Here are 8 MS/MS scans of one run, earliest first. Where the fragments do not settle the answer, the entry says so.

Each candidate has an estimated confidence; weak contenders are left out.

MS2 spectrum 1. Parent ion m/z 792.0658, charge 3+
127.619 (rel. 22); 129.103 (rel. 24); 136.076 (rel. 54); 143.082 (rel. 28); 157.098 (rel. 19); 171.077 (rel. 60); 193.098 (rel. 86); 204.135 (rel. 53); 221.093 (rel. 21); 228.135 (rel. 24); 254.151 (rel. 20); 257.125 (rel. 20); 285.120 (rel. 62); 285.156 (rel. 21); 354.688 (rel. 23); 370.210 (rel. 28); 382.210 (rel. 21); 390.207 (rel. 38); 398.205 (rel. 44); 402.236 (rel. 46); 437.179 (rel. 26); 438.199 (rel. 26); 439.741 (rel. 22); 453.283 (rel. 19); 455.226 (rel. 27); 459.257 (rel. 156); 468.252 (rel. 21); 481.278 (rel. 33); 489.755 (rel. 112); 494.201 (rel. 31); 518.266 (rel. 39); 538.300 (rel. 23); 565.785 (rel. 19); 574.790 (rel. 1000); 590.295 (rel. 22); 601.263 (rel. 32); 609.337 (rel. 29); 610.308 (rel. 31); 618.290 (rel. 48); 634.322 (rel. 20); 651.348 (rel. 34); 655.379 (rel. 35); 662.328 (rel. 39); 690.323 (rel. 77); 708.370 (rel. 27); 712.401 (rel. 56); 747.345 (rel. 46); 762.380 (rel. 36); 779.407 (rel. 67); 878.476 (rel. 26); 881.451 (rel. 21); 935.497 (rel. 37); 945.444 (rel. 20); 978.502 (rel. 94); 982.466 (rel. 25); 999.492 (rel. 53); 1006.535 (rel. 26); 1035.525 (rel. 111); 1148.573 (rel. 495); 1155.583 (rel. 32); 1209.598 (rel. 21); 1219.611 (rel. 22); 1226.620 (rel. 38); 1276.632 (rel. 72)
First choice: unknown
Observed mass: 2373.176 Da

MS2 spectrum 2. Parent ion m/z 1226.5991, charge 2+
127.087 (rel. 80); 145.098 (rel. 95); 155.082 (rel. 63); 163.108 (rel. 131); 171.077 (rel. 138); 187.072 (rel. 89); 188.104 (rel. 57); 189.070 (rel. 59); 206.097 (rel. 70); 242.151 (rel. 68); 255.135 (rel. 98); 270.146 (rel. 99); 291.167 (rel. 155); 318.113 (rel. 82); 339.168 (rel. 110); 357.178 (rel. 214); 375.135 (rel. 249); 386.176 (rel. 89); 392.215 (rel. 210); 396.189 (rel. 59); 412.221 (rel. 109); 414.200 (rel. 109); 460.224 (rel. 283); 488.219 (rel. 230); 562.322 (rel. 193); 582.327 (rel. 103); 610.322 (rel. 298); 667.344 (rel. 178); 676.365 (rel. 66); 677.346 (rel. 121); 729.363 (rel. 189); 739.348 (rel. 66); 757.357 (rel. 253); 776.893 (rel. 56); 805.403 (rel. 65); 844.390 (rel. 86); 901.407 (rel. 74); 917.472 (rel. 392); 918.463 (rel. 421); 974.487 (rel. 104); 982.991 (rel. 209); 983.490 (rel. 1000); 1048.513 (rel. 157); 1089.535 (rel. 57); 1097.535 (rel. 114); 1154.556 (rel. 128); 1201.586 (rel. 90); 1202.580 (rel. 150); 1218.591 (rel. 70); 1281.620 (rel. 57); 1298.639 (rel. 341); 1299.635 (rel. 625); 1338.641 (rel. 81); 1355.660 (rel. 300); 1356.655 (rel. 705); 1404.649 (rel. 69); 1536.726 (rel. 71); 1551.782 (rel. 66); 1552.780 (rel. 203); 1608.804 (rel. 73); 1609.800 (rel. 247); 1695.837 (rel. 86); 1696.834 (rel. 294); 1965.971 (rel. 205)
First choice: unassigned
Observed mass: 2451.184 Da

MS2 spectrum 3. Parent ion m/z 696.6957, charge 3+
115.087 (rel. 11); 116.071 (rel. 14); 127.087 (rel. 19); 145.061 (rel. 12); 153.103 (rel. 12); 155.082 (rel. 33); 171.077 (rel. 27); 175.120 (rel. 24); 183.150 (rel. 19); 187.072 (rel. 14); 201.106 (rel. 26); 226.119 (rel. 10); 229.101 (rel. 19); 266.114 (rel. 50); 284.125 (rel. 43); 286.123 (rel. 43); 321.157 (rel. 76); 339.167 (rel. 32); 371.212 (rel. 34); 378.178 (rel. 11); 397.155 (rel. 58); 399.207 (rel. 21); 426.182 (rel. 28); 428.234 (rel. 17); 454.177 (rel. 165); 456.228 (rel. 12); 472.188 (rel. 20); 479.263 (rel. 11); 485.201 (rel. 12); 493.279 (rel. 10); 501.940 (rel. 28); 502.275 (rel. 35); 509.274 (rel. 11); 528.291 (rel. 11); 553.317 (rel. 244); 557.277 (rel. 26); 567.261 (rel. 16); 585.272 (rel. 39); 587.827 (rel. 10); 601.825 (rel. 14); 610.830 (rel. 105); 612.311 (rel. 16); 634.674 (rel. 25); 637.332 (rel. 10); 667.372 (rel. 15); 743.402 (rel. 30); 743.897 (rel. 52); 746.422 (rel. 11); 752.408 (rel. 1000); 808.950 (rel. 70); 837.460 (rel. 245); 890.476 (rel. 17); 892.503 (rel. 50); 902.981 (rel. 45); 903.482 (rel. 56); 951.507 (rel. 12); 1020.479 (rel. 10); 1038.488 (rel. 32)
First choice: EGPMGLP[Oxidation]GIDGRPGPIGPAGAR (75%)
Observed mass: 2087.065 Da
Fragment assignments:
127.09: GP-CO internal
155.08: GP internal
171.08: P[Oxidation]G internal
175.12: y1
187.07: b2
201.11: PM-CO internal
226.12: GPA internal
229.10: PM internal
266.11: b3-H2O
284.13: b3
286.12: GPM internal
397.16: b4-H2O
399.21: PMGL internal
454.18: b5-H2O
472.19: b5
493.28: PIGPAG internal
528.29: y6
553.32: y12++
557.28: a6
567.26: b6-H2O
585.27: b6
601.83: y13-H2O++
610.83: y13++
612.31: P[Oxidation]GIDGR internal
634.67: y20+++
667.37: y14++
743.40: y16-H2O++
743.90: y16-NH3++
752.41: y16++
808.95: y17++
837.46: y18++
892.50: y10
902.98: y19++
903.48: y19++ isotope
951.51: y20++

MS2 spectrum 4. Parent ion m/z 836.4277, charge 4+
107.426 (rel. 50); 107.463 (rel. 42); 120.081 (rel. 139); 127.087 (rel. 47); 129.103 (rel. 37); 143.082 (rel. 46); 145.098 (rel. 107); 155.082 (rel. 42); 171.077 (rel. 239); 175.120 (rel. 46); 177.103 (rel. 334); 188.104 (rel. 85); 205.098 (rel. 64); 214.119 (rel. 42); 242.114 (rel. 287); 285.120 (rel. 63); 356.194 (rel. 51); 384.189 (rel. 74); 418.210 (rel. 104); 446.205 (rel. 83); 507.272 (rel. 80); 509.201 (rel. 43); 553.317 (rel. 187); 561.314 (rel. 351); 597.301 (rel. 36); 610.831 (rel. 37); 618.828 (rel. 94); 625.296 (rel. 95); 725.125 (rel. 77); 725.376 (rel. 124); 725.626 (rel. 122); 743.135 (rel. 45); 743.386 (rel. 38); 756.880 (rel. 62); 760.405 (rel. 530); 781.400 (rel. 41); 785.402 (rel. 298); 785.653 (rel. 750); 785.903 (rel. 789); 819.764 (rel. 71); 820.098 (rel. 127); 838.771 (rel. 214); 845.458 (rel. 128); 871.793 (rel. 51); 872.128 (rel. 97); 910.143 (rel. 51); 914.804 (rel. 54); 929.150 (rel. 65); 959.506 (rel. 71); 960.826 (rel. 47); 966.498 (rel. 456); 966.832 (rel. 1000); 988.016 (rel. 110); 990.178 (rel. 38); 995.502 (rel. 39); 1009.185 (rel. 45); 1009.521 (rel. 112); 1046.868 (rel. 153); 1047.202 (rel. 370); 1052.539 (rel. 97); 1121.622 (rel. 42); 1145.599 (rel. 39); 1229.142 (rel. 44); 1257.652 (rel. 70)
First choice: GFP[Oxidation]GAP[Oxidation]GNVGPAGKEGPMGLP[Oxidation]GIDGRP[Oxidation]GPIGPAGAR (35%)
Observed mass: 3341.682 Da
Fragment assignments:
120.08: Imm-F
175.12: y1
177.10: a2
205.10: b2
242.11: P[Oxidation]GA internal
285.12: P[Oxidation]GN internal
384.19: P[Oxidation]GNV internal
418.21: a5
446.21: b5
507.27: y16+++
561.31: y12++
618.83: y13++
760.41: y16++
785.40: y34++++
785.65: y34++++ isotope
785.90: y34++++ 2nd isotope
819.76: y26+++
820.10: y26+++ isotope
838.77: y27+++
845.46: y18++
871.79: y28+++
872.13: y28+++ isotope
959.51: y20++
966.50: y31+++
966.83: y31+++ isotope
988.02: y21++
990.18: y32+++
1009.19: y33+++
1009.52: y33+++ isotope
1046.87: y34+++
1047.20: y34+++ isotope
1052.54: y22++
1121.62: y12
1229.14: y26++
1257.65: y27++

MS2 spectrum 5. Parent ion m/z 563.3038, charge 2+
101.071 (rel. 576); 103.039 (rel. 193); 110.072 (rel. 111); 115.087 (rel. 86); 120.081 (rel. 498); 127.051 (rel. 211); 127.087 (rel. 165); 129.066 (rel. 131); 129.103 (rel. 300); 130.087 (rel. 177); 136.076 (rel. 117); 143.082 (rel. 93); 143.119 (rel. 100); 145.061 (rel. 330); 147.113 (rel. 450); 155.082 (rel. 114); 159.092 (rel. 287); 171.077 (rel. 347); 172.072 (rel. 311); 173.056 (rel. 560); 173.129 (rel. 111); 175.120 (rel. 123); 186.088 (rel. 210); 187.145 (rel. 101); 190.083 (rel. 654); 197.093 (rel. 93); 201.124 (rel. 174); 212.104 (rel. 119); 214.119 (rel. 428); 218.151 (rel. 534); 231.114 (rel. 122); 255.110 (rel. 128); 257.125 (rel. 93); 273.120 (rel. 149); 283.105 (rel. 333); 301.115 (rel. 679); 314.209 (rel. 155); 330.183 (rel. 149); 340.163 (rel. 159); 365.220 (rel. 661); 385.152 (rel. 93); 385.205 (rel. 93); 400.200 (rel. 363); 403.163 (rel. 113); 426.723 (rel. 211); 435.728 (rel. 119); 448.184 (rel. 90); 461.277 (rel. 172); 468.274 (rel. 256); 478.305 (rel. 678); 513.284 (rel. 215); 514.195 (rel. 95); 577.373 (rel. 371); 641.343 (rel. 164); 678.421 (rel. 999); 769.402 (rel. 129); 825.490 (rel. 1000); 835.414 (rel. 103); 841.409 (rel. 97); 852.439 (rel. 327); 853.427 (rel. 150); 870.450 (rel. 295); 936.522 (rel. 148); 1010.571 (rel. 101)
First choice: DGQFTVLFAK (99%)
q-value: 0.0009
Observed mass: 1124.593 Da
Fragment assignments:
101.07: Imm-Q
120.08: Imm-F
129.10: y1-H2O
130.09: y1-NH3
145.06: a2
147.11: y1
173.06: b2
186.09: GQ internal
201.12: y2-NH3
218.15: y2
273.12: a3
283.11: b3-H2O
301.12: b3
314.21: TVL internal
365.22: y3
448.18: b4
461.28: y4-NH3
468.27: y8-H2O++
478.31: y4
577.37: y5
678.42: y6
825.49: y7
936.52: y8-NH3
1010.57: y9

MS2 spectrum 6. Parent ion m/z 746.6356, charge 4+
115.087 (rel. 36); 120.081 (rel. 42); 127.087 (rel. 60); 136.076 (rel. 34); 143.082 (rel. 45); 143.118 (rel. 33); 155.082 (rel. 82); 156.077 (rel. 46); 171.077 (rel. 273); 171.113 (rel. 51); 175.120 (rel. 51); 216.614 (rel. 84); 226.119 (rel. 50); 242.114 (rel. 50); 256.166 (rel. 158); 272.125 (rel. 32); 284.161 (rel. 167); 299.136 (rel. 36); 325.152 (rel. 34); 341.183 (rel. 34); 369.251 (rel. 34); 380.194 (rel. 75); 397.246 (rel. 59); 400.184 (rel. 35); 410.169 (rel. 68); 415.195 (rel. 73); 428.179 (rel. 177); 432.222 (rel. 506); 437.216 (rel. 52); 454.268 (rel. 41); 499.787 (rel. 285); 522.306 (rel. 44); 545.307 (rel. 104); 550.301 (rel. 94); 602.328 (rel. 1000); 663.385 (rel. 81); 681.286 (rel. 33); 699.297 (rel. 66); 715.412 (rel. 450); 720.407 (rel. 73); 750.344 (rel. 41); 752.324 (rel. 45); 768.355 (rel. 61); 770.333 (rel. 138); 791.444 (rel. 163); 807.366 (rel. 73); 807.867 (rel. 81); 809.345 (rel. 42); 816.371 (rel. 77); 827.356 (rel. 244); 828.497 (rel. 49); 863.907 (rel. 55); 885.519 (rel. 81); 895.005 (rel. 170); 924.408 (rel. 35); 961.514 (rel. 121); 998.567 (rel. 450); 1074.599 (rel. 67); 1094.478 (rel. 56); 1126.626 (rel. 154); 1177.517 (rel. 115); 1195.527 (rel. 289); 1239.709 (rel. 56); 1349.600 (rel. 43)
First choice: GPSGEP[Oxidation]GTAGPP[Oxidation]GTPGPQGLLGAP[Oxidation]GILGLP[Oxidation]GSR (70%)
Observed mass: 2982.513 Da
Fragment assignments:
127.09: a2
143.08: P[Oxidation]G-CO internal
143.12: GL-CO internal
155.08: b2
171.08: P[Oxidation]G internal
171.11: GL internal
175.12: y1
216.61: y4++
226.12: PQ internal
242.11: b3
272.13: P[Oxidation]GT internal
284.16: P[Oxidation]GI internal
299.14: b4
325.15: GPP[Oxidation]G internal
341.18: GLP[Oxidation]G internal
380.19: PGPQ internal
397.25: P[Oxidation]GIL internal
400.18: a5
410.17: b5-H2O
415.20: y4-NH3
428.18: b5
432.22: y4
437.22: PGPQG internal
454.27: P[Oxidation]GILG internal
499.79: y10++
545.31: y5
550.30: PGPQGL internal
602.33: y6
681.29: b8-H2O
699.30: b8
715.41: y7
752.32: b9-H2O
770.33: b9
809.35: b10-H2O
827.36: b10
828.50: y8
885.52: y9
895.01: y19++
924.41: b11
998.57: y10
1094.48: b13
1126.63: y12
1177.52: b14-H2O
1195.53: b14
1239.71: y13
1349.60: b16

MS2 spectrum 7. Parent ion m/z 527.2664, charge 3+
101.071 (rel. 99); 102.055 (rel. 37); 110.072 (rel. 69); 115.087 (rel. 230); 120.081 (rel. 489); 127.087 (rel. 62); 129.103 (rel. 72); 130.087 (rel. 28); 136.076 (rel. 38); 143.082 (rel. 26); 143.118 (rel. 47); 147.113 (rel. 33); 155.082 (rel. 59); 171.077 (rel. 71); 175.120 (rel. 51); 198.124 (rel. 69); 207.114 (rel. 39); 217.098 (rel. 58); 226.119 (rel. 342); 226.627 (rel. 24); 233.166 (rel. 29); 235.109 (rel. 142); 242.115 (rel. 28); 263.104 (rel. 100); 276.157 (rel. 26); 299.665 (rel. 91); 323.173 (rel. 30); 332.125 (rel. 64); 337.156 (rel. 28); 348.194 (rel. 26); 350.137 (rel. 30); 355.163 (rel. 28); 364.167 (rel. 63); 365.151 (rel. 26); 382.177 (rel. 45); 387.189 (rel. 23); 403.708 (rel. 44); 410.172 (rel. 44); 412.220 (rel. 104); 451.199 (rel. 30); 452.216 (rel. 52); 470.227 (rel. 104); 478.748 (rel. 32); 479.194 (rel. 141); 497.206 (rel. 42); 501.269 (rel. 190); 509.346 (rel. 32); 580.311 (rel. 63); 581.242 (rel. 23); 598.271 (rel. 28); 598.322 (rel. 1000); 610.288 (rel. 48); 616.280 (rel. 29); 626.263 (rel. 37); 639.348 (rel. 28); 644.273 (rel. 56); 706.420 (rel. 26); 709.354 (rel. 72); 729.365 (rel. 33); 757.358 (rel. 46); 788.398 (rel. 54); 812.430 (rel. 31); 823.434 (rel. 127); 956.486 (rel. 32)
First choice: FDFSFLPQPPQEK (99%)
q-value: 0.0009
Observed mass: 1578.777 Da
Fragment assignments:
101.07: Imm-Q
102.06: Imm-E
120.08: Imm-F
129.10: y1-H2O
130.09: y1-NH3
147.11: y1
198.12: PQ-CO internal
226.12: PQ internal
235.11: a2
263.10: b2
276.16: y2
299.67: y5++
323.17: PQP internal
332.13: DFS-H2O internal
348.19: SFL internal
350.14: DFS internal
355.16: PQE internal
382.18: a3
387.19: y3-NH3
403.71: y7-NH3++
410.17: b3
412.22: y7++
452.22: PPQE internal
479.19: b4-H2O
497.21: b4
501.27: y4
580.31: y5-H2O
598.32: y5
616.28: a5
626.26: b5-H2O
644.27: b5
709.35: y6-NH3
729.37: a6
757.36: b6
823.43: y7

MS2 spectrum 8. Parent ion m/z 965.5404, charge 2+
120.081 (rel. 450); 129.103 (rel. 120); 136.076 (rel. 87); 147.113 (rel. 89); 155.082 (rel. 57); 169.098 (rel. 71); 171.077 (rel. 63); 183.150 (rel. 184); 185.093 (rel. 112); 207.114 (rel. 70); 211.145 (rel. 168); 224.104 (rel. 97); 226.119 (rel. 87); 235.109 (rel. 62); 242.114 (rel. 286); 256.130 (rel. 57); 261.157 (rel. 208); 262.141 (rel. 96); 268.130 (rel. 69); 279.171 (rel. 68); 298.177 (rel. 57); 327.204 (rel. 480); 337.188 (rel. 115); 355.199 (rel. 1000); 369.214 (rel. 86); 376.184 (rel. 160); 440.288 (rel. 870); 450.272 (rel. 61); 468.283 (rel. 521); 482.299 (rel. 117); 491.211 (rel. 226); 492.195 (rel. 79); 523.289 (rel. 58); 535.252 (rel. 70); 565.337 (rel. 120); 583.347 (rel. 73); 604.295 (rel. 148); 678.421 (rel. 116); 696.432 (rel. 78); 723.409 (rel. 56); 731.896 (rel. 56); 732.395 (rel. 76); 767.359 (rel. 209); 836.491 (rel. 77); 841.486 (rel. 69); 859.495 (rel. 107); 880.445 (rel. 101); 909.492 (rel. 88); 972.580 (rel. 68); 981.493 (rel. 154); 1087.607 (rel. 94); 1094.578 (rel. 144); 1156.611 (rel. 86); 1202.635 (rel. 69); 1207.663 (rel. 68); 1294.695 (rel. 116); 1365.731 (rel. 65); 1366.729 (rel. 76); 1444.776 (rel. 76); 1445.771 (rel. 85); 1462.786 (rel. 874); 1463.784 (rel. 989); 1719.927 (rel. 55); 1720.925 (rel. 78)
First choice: LPSGLPASLLTLYLDN[Deamidated]NK (75%) or LPSGLPASLLTLYLDNN[Deamidated]K (25%)
The peaks do not settle the modification site.
Observed mass: 1929.066 Da
Fragment assignments (best match):
129.10: y1-H2O
136.08: Imm-Y
147.11: y1
169.10: PA internal
183.15: a2
185.09: PS internal
211.15: b2
224.10: PSG-H2O internal
242.11: PSG internal
256.13: PAS internal
261.16: y2
298.18: b3
327.20: a4
337.19: b4-H2O
355.20: b4
369.21: LPAS internal
376.18: y3
440.29: a5
450.27: b5-H2O
468.28: b5
482.30: PASLL internal
491.21: y4
523.29: PSGLPA internal
565.34: b6
583.35: PASLLT internal
604.30: y5
723.41: b8
731.90: y13++
732.40: y13++ isotope
767.36: y6
836.49: b9
880.45: y7
981.49: y8
1094.58: y9
1207.66: y10
1294.70: y11
1365.73: y12
1366.73: y12 isotope
1444.78: y13-H2O
1445.77: y13-NH3
1462.79: y13
1463.78: y13 isotope
1719.93: y16
1720.93: y16 isotope

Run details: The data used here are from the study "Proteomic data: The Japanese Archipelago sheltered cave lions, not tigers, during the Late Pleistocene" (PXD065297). Modern bone powder (20 mg) incubated in 50 mM ammonium bicarbonate at 65 °C, BCA-quantified, 20 µg digested overnight with trypsin, C18 StageTip cleanup; nanoLC C18 15 cm column, 77-min gradient, Orbitrap DDA. Sample details: organism: Panthera leo; material: bone; setting: modern museum specimen; extract: ammonium bicarbonate extraction, trypsin digestion. The proteins underwent trypsin digestion. Instrument: Orbitrap Exploris 480, HCD.